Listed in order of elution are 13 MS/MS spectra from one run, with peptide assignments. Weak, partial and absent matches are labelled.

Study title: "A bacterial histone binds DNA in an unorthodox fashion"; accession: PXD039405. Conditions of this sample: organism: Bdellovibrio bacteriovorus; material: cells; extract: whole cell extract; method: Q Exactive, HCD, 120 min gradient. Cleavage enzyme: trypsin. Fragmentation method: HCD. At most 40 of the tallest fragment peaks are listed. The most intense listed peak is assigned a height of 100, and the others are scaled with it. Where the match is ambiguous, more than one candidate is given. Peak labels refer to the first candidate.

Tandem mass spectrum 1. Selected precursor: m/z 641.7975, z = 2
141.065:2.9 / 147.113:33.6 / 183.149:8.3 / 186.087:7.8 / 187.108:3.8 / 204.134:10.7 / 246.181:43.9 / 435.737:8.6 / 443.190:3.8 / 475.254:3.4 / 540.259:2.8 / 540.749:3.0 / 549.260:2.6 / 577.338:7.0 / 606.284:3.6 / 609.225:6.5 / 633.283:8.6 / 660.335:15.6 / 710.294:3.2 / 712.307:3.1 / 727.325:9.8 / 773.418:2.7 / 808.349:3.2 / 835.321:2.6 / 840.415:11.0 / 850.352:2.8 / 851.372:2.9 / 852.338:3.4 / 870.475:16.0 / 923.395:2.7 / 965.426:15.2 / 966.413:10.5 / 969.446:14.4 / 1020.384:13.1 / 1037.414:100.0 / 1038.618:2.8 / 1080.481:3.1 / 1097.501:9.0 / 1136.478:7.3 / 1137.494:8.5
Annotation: y1 +K (147.113), y2 +V (246.181), y4 +ND (475.254), y6 +TE(+21.98) (727.325), y7 +I (840.415), y8 +E (969.446), y9 +Q (1097.501), y9(2+) (549.260), y10(2+) +N (606.284), b2 +AN (186.087), b4 +QE (443.190), b7 +ITE(+21.98) (808.349), b9 +ND (1037.414), b10 +V (1136.478), y6-NH3 (710.294), y9-NH3 (1080.481), y9-H2O(2+) (540.259), y9-NH3(2+) (540.749), b9-NH3 (1020.384), precursor-NH3(2+) (633.283)
Peptide matches: {"ANQEITENDVK and a sodium ion in place of a proton (+21.982 Da), position not fixed by the fragments": "fairly high, 90%"}

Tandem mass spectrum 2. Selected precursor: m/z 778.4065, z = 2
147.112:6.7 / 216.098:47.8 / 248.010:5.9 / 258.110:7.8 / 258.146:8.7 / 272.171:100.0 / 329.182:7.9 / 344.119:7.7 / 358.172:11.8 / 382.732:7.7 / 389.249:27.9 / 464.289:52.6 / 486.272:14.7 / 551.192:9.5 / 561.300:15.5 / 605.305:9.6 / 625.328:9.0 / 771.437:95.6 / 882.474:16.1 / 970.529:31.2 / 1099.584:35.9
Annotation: y1 +K (147.112), y5 (561.300), y7 +PL (771.437), y9 +AQ (970.529), y10 +E (1099.584), b2 +TN (216.098), b3 +L (329.182), y8-NH3 (882.474), int QE (258.110), int NGK(+58.01) (358.172), int PLGNGK(+58.01) (625.328)
Peptide matches: {"TNLQEAQPLGNGK(+58.01)K": "medium, 70%"}

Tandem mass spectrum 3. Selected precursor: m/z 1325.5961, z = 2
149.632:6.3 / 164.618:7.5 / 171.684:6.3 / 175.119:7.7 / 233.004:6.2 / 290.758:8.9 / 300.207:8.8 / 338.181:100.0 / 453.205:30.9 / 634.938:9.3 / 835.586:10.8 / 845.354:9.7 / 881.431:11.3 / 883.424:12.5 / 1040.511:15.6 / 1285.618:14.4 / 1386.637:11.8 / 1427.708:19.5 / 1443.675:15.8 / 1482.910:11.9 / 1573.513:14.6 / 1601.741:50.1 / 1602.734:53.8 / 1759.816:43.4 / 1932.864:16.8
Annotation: y1 +R (175.119), y2 +Y (338.181), y3 +D (453.205), y10 (1040.511), y13 +GST (1285.618), y14 +T (1386.637), y15 +G (1443.675), y17 +GT (1601.741), y19 +GT (1759.816), y17+i (1602.734)
Peptide matches: {"VEDSGTETAGTGTGTGSTGTGGTTIDYR picked at isotope +1": "fairly high, 90%"}
Calculated mass: 2648.1685 Da
Share of listed intensity explained: 68%
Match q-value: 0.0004

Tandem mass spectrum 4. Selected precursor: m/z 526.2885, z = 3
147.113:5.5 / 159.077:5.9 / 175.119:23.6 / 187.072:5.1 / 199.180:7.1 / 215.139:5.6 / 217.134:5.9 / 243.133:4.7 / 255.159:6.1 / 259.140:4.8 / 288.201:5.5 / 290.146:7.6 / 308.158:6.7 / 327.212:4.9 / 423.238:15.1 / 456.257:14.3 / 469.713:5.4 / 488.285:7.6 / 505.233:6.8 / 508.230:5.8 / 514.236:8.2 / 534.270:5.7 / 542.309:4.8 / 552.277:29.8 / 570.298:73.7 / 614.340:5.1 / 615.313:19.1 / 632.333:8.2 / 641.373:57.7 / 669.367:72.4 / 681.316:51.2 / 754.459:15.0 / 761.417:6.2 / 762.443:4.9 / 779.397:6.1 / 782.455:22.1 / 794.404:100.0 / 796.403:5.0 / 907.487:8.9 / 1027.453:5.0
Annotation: y1 +R (175.119), y3 +FT (423.238), y4 +E (552.277), y5 +E (681.316), y6 +I (794.404), y7 +I (907.487), b3 +RGI (327.212), b4 +E (456.257), b5 +N (570.298), b6 +V (669.367), b7 +I (782.455), y2-NH3 (259.140), y4-H2O (534.270), a6 (641.373), a7 (754.459), int IE-CO (215.139), int IE (243.133)
Peptide matches: {"RGIENVIIEEFTR picked at isotope +1": "high, 99%"}
Calculated mass: 1574.8417 Da
Share of listed intensity explained: 77%
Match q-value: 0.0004

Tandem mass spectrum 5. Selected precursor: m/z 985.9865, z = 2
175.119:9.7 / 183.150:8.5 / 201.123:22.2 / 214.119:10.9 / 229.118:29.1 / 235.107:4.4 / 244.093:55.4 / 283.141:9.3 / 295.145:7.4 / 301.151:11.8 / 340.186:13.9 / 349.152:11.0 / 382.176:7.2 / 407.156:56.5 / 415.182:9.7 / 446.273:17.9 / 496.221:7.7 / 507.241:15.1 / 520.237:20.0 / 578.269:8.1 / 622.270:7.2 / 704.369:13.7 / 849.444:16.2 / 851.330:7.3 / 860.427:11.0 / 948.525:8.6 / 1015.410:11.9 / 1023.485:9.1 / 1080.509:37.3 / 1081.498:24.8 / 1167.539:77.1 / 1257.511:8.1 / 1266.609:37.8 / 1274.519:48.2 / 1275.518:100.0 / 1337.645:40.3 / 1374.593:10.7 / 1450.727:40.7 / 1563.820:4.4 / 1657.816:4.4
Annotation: y1 +R (175.119), y4 +SAI (446.273), y8 (860.427), y9 +Y (1023.485), y10 +G (1080.509), y11 +S (1167.539), y12 +V (1266.609), y13 +A (1337.645), y14 +L (1450.727), y15 +I (1563.820), b2 +DQ (244.093), b3 +Y (407.156), b4 +I (520.237), b6 +LA (704.369), int YNA (349.152)
Peptide matches: {"DQYILAVSGYNANDSAIR picked at isotope +1": "high, 99%"}
Calculated mass: 1968.9541 Da
Share of listed intensity explained: 52%
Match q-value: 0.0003

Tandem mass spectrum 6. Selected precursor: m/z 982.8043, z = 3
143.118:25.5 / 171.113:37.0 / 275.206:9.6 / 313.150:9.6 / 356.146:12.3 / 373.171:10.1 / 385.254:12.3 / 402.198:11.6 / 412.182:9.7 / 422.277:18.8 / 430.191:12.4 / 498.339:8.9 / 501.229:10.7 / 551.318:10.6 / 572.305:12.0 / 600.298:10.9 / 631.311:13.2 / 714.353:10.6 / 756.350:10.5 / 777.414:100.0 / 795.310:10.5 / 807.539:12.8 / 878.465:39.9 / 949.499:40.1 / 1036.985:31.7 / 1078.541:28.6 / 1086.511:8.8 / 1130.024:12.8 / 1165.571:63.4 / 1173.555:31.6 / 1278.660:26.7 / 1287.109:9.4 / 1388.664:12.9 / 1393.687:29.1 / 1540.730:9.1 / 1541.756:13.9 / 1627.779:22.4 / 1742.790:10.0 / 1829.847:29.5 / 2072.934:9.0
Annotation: y2 +KK (275.206), y3 +F (422.277), y4 +E (551.318), y6 +PE (777.414), y7 +T (878.465), y8 +A (949.499), y9 +E (1078.541), y10 +S (1165.571), y11 +L (1278.660), y12 +D (1393.687), y13 +F (1540.730), y14 +S (1627.779), y15 +D (1742.790), y16 +S (1829.847), y19 +GSV (2072.934), y19(2+) (1036.985), y20(2+) +V (1086.511), y21(2+) +S (1130.024), y22(2+) +S (1173.555), y25(2+) +GGL (1287.109), b2 +VA (171.113), b4 +SD (373.171), b5 +G (430.191), b7 +GL (600.298), y11-NH3(2+) (631.311), b5-H2O (412.182), b9-H2O (756.350), a2 (143.118), a5 (402.198), a7 (572.305), int PEE (356.146)
Peptide matches: {"VASDGGLSSVGSVSDSFDLSEATPEEFKK picked at isotope +1": "high, 99%"}
Calculated mass: 2944.3826 Da
Share of listed intensity explained: 87%
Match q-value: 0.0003

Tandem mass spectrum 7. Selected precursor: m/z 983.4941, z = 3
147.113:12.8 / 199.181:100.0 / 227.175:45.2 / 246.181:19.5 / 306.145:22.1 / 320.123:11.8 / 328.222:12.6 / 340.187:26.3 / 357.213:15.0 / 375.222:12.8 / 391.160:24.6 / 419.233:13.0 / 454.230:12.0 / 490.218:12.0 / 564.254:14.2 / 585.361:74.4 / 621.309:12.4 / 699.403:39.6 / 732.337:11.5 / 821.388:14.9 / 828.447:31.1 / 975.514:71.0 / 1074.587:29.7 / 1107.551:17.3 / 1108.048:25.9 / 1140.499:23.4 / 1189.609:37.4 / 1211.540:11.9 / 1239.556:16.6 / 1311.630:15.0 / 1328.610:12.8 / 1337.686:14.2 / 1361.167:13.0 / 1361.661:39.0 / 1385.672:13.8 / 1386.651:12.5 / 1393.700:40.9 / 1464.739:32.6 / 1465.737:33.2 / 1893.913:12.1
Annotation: y1 +K (147.113), y2 +V (246.181), y3 +E (375.222), y5 +PL (585.361), y6 +N (699.403), y7 +E (828.447), y8 +F (975.514), y9 +V (1074.587), y10 +D (1189.609), y12 +GF (1393.700), y13 +A (1464.739), y21(2+) (1107.551), b2 +II (227.175), b3 +T (328.222), y3-H2O (357.213), b15-H2O (1465.737), a2 (199.181), int TGF (306.145), int GFD (320.123), int PLE (340.187), int FEN (391.160), int ENPL (454.230), int PSHGNA (564.254), y21(2+)+i (1108.048)
Peptide matches: {"IITGFMAPSHGNASVAGFDVFENPLEVK picked at isotope +1": "fairly high, 90%", "IITGFMAPSHGN(+0.98)ASVAGFDVFENPLEVK": "very low, 10%"}
Calculated mass: 2946.4586 Da
Share of listed intensity explained: 75%
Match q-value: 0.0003

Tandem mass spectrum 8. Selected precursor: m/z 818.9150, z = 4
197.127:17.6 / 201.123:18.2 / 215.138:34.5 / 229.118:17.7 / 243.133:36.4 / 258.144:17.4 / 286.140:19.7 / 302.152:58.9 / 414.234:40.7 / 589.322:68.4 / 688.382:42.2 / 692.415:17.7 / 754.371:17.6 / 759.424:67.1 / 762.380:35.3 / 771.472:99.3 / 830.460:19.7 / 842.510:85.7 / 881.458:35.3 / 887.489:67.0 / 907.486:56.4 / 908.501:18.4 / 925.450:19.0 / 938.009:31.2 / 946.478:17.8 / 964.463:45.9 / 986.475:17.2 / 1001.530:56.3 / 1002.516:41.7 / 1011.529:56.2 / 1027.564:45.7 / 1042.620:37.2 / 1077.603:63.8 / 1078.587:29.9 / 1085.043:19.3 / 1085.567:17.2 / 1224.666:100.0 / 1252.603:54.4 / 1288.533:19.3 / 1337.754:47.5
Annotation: y5 (589.322), y6 +V (688.382), y7 +A (759.424), y8 +A (830.460), y9 +G (887.489), y10 +N (1001.530), b2 +LT (215.138), b4 +QA (414.234), b17(2+) (964.463), y2-H2O (258.144), b2-H2O (197.127), int IDG (286.140)
Peptide matches: {"LTQALLEYETIDGHEVDMLVNGAAVAEIEK picked at isotope +1": "low, 50%", "LTQALLEYETIDGHEVDMLVN(+0.98)GAAVAEIEK": "low, 40%"}

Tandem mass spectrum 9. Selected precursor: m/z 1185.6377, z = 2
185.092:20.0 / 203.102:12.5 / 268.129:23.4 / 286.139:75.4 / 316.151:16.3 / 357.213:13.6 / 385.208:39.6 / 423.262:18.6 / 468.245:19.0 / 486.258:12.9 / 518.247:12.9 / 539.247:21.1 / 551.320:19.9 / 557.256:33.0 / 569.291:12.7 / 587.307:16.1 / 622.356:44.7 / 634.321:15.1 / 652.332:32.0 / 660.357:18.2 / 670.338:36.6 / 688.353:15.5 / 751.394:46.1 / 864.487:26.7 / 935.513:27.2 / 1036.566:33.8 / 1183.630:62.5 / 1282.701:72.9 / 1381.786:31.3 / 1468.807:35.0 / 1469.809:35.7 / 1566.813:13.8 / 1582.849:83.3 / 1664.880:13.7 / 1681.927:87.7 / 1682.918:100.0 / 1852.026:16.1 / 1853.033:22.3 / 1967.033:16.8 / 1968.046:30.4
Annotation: y3 +YIK (423.262), y4 +Q (551.320), y5 +A (622.356), y6 +E (751.394), y7 +L (864.487), y8 +A (935.513), y9 +T (1036.566), y10 +F (1183.630), y11 +V (1282.701), y12 +V (1381.786), y13 +S (1468.807), y14 +N (1582.849), y15 +V (1681.927), y17 +GI (1852.026), y18 +D (1967.033), b2 +TT (203.102), b5 +TVD (518.247), b7 +GI (688.353), y15-NH3 (1664.880), b2-H2O (185.092), b3-H2O (286.139), b4-H2O (385.208), b6-H2O (557.256), b7-H2O (670.338), a7 (660.357), int TVD (316.151), y13+i (1469.809), y15+i (1682.918), y17+i (1853.033), y18+i (1968.046)
Peptide matches: {"TTTVDGIVNSVVFTALEAQYIK picked at isotope +1": "high, 99%"}
Calculated mass: 2368.2526 Da
Share of listed intensity explained: 86%
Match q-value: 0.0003

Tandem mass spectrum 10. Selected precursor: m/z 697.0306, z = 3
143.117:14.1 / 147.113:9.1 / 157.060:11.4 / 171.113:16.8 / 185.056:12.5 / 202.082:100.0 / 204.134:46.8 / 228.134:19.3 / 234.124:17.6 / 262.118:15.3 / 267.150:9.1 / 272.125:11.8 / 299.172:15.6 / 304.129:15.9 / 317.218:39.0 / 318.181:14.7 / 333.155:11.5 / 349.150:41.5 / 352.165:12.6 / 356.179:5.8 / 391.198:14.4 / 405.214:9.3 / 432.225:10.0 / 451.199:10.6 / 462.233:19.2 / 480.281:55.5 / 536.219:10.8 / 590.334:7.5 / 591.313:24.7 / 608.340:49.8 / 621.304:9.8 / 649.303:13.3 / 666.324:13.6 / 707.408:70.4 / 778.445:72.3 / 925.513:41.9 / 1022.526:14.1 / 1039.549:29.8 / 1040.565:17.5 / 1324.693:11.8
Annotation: y1 +K (147.113), y2 +G (204.134), y3 +L (317.218), y4 +Y (480.281), y5 +Q (608.340), y6 +V (707.408), y7 +A (778.445), y8 +F (925.513), y9 +N (1039.549), y12 +DGL (1324.693), b2 +SN (202.082), b3 +F (349.150), b6 +FGL (666.324), y5-NH3 (591.313), y9-NH3 (1022.526), b2-NH3 (185.056), b6-NH3 (649.303), int GL-CO (143.117), int GL (171.113), int LN (228.134), int NF-CO (234.124), int NF (262.118), int VDG (272.125), int AVQ (299.172), int FGL (318.181), int NFA (333.155), int FFG (352.165), int VQY (391.198), int QYL (405.214), int GLNF (432.225), int AVQY (462.233)
Peptide matches: {"SNFFGLVDGLNFAVQYLGK": "high, 99%"}
Calculated mass: 2088.0680 Da
Precursor mass error: +0.9 ppm
Share of listed intensity explained: 90%
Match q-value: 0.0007
Peptide ends: one end was not made by the enzyme

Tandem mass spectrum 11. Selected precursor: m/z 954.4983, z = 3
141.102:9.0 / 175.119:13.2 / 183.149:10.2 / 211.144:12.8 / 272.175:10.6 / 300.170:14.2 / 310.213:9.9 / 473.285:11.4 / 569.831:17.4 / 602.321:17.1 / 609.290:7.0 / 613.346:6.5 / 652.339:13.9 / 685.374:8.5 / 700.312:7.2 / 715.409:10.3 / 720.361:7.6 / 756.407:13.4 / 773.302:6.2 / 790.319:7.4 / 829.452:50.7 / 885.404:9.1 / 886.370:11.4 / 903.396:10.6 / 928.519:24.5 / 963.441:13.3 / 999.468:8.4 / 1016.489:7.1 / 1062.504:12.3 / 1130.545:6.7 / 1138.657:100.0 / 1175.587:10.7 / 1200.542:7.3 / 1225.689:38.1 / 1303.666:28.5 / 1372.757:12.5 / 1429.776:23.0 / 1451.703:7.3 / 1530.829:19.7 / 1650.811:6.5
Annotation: y1 +R (175.119), y4 +QGL (473.285), y5 +E (602.321), y6 +I (715.409), y7 +N (829.452), y8 +V (928.519), y10 +PL (1138.657), y10(2+) (569.831), y11 +S (1225.689), y11(2+) (613.346), y12 +F (1372.757), y13 +G (1429.776), y14 +T (1530.829), b2 +LW (300.170), b6 (790.319), b7 +L (903.396), b8 +I (1016.489), b7-NH3 (886.370), b8-NH3 (999.468), b10-NH3 (1200.542), a2 (272.175), int PL-CO (183.149), int PL (211.144), int PLV (310.213)
Peptide matches: {"LWC(+57.02)DNTLINSLTGFSPLVNIEQGLR picked at isotope +1": "high, 99%"}
Calculated mass: 2859.4589 Da
Share of listed intensity explained: 73%
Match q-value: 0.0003

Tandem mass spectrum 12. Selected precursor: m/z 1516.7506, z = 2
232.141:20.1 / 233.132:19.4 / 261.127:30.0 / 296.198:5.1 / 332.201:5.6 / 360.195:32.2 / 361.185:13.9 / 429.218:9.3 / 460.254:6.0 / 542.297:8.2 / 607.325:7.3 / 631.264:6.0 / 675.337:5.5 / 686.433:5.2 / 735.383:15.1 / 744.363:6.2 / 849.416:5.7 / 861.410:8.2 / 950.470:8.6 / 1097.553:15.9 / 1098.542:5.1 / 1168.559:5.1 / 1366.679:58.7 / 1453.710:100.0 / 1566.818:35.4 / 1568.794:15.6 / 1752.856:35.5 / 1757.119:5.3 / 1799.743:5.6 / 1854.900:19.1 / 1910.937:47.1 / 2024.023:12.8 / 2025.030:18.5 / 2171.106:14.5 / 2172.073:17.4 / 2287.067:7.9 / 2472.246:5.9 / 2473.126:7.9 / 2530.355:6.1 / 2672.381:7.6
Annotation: y2 +GR (232.141), y3 +E (361.185), y4 +V (460.254), y5 +F (607.325), y6 +Q (735.383), y7 +N (849.416), y8 +T (950.470), y9 +F (1097.553), y10 +A (1168.559), y12 +PT (1366.679), y13 +S (1453.710), y14 +I (1566.818), y15 +W (1752.856), y17 +GT (1910.937), y18 +L (2024.023), y19 +F (2171.106), b2 +M(+15.99)I (261.127), b3 +V (360.195), b6 +SID (675.337), b8 +AD (861.410), b3-CH4SO (296.198), b4-H2O (429.218), b5-H2O (542.297), a2 (233.132), a3 (332.201), y18+i (2025.030)
Peptide matches: {"M(+15.99)IVSIDADFLGTWISPTAFTNQFVEGR picked at isotope +1": "high, 99%"}
Calculated mass: 3030.4797 Da
Share of listed intensity explained: 82%
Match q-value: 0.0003

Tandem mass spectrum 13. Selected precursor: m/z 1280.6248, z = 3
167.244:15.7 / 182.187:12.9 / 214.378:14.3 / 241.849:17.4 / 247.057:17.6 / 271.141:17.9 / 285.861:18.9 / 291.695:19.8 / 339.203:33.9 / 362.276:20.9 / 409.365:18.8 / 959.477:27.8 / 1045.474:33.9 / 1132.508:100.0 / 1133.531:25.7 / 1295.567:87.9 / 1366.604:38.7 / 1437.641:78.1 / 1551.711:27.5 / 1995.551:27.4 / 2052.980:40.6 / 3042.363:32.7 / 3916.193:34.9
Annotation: y9 (1045.474), y10 +S (1132.508), y11 +Y (1295.567), y12 +A (1366.604), y13 +A (1437.641), b4 (271.141), b10-H2O (959.477), int PLQ (339.203)
Peptide matches: {"AAGALEYTTVIAANASDPAPLQYLAAYSGTAMAEYFR picked at isotope +1": "very low, 30%", "AAGALEYTTVIAANASDPAPLQ(+0.98)YLAAYSGTAMAEYFR": "very low, 20%", "AAGALEYTTVIAAN(+0.98)ASDPAPLQYLAAYSGTAMAEYFR": "very low, 5%"}